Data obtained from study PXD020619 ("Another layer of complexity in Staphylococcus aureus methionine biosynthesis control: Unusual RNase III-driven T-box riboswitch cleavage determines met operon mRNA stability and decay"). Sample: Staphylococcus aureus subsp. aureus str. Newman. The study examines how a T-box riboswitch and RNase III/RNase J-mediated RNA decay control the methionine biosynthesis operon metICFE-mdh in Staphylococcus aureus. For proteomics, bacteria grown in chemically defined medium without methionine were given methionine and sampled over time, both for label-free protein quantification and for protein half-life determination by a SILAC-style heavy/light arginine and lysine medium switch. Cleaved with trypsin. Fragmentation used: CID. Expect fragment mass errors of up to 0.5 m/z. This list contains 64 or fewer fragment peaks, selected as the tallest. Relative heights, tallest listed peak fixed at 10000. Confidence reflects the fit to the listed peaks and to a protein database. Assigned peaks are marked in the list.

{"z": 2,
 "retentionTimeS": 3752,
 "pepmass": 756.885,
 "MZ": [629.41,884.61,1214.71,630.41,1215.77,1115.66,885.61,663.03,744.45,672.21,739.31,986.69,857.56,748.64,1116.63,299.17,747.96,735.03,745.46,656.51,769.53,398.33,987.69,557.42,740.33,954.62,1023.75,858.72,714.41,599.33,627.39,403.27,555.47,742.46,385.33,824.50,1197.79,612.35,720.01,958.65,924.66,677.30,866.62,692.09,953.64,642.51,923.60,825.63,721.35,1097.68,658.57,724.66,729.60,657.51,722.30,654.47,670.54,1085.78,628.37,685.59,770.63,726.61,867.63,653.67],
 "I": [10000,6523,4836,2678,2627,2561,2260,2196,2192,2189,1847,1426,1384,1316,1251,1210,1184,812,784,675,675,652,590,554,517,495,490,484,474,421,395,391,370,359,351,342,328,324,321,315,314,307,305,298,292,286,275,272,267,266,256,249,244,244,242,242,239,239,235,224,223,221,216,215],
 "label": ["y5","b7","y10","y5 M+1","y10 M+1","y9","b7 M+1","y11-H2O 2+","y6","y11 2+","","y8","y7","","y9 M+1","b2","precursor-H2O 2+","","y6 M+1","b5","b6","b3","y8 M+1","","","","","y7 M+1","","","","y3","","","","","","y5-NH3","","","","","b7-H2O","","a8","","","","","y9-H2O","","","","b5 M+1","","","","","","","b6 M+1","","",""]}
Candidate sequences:
1. [Carbamidomethyl]-IKVEELDPENNR (prob. 80%)
Measured neutral mass: 1511.755 Da